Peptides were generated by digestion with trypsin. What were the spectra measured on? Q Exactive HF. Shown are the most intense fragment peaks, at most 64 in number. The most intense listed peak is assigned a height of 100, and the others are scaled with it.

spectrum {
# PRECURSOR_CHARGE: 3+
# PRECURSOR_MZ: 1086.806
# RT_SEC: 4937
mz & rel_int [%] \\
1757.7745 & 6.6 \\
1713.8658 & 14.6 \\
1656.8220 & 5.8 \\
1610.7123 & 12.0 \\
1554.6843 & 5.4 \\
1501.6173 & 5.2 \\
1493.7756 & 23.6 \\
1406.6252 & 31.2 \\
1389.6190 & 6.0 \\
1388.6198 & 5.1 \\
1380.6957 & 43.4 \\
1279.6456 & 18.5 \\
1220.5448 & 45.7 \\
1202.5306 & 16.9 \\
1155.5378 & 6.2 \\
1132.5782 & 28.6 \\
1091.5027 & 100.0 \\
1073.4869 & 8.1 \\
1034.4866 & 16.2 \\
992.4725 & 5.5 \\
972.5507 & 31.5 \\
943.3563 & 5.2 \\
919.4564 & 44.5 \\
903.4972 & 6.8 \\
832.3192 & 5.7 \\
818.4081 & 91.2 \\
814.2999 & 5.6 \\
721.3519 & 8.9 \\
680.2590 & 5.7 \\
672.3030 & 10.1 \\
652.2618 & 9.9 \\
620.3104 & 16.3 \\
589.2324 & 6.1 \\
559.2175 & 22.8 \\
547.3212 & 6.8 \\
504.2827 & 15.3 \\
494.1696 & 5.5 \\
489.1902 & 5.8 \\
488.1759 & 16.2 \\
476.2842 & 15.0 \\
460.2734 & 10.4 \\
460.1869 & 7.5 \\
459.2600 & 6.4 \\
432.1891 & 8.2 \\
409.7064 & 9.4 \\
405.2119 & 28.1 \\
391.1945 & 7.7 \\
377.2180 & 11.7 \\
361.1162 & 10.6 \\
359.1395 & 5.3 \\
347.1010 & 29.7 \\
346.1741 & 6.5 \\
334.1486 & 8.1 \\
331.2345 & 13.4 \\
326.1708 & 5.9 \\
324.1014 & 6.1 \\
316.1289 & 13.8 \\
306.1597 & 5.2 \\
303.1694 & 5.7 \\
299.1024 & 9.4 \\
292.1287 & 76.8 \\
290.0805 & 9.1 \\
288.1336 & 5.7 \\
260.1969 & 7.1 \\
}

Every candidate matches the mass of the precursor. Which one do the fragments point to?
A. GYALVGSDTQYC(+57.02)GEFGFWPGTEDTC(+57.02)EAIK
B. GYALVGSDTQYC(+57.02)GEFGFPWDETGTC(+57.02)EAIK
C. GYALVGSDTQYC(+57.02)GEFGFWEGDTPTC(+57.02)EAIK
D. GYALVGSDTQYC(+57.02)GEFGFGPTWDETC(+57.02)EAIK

Select C (GYALVGSDTQYC(+57.02)GEFGFWEGDTPTC(+57.02)EAIK). b and y ions matched: 15 for A, 14 for B, 20 for C and 14 for D.

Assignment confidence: firm
Assigned peaks: {"y10": 1091.5027, "y7": 818.4081, "b3": 292.1287, "y11": 1220.5448, "y8": 919.4564, "y12": 1406.6252, "internal-C(+57.02)GE": 347.1010, "b4": 405.2119, "internal-PTC(+57.02)EA": 559.2175, "y11-H2O": 1202.5306, "y5": 620.3104, "y9": 1034.4866, "internal-WEGD": 488.1759, "b5": 504.2827, "a5": 476.2842, "internal-WE": 316.1289, "y3": 331.2345, "y14": 1610.7123, "a4": 377.2180, "internal-C(+57.02)EA": 361.1162, "y4": 460.2734, "internal-PTC(+57.02)EAI": 672.3030, "y7 2+": 409.7064, "internal-C(+57.02)E": 290.0805, "y6": 721.3519, "y10-H2O": 1073.4869, "internal-TPTC(+57.02)": 460.1869, "y2": 260.1969, "y15": 1757.7745, "b11": 1155.5378, "internal-YC(+57.02)": 324.1014, "y12-NH3": 1389.6190, "internal-WE-CO": 288.1336, "b10": 992.4725, "internal-C(+57.02)GEF": 494.1696, "internal-PTC(+57.02)": 359.1395, "b14": 1501.6173, "y12-H2O": 1388.6198}